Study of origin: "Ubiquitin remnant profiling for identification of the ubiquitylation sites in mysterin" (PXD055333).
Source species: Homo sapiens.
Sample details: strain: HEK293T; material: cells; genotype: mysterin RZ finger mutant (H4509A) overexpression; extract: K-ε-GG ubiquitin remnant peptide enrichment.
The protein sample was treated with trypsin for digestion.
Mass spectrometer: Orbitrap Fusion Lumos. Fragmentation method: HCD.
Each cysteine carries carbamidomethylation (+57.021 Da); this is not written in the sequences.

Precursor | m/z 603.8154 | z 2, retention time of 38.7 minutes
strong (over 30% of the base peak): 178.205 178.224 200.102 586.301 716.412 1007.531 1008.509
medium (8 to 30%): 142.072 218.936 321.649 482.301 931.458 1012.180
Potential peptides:
  AQYQDK(+114.04)LAR [0.90]
Monoisotopic mass: 1205.6153 Da
Backbone bonds with an ion: 2 of 8
Observed mass: 1205.616 Da
Residues whose order the peaks leave open: A1-Q2, Y3-Q4, D5-R9
Identified fragments: b2 (200.102) | y5 (716.412) | y7 (1007.531)